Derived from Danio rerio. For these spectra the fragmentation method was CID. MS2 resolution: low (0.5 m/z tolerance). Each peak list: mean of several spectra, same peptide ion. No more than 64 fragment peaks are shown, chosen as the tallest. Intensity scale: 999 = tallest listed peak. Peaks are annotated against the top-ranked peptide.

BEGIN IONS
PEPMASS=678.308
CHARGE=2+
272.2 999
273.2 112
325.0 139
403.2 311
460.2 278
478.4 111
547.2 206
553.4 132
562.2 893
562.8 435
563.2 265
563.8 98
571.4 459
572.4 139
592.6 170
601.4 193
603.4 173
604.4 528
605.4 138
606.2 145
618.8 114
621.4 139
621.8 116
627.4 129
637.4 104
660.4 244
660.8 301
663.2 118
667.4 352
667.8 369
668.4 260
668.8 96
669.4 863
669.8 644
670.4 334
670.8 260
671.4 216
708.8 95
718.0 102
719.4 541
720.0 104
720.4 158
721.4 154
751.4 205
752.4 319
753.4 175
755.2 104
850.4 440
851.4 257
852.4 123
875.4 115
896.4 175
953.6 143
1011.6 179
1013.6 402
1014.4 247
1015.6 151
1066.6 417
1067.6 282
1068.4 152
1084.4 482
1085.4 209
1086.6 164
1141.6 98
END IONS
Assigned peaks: [(272.2, "y2+"), (403.2, "y3+"), (460.2, "y4+"), (547.2, "y5+"), (604.4, "y6+"), (719.4, "y7+"), (850.4, "y8+"), (1013.6, "y9+"), (1141.6, "y10+"), (571.4, "y10++"), (621.8, "y11++"), (637.4, "b5+"), (752.4, "b6+"), (896.4, "b8+"), (953.6, "b9+"), (1084.4, "b10+"), (478.4, "a4+"), (669.4, "precursor-H2O++"), (605.4, "y6+ isotope"), (753.4, "b6+ isotope"), (851.4, "y8+ isotope"), (1014.4, "y9+ isotope"), (1085.4, "b10+ isotope")]
Call: LTQYMDGSGMPR
Match probability: 0.99
Lower-ranked matches: none close
Modified residues: none; Chemical formula: C56H90N16O19S2; Calculated monoisotopic mass: 1354.6010 Da; Protein: Calcium/calmodulin-dependent protein kinase type II delta 2 chain (camk2d2, Q6DGS3); Position in protein: 510-521